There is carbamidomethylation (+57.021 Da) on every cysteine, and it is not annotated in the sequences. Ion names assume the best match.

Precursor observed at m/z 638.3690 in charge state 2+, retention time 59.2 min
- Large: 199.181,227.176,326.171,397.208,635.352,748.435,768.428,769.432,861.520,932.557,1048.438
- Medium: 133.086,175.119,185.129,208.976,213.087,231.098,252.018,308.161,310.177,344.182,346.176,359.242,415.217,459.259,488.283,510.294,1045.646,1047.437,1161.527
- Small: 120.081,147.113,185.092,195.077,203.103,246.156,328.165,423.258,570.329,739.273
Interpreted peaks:
175.119 y1 +R
246.156 y2 +A
359.242 y3 +L
488.283 y4 +E
635.352 y5 +F
748.435 y6 +L
861.520 y7 +L
932.557 y8 +A
1045.646 y9 +I
231.098 b2 +ET
344.182 b3 +I
415.217 b4 +A
213.087 b2-H2O
326.171 b3-H2O
397.208 b4-H2O
510.294 b5-H2O
203.103 a2
185.129 internal IA
199.181 internal LL-CO
227.176 internal LL
120.081 Imm-F
Candidates, best first:
1. ETIALLFELAR - secure
PTMs: none
Calculated monoisotopic mass: 1274.7234 Da
Mass error: +0.0 ppm
Share of listed intensity explained: 65%
Bond coverage: 9 of 10
Taxon: Homo sapiens
Residues whose order the peaks leave open: E1-T2

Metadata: Sample organism: Homo sapiens. Fragmented by HCD.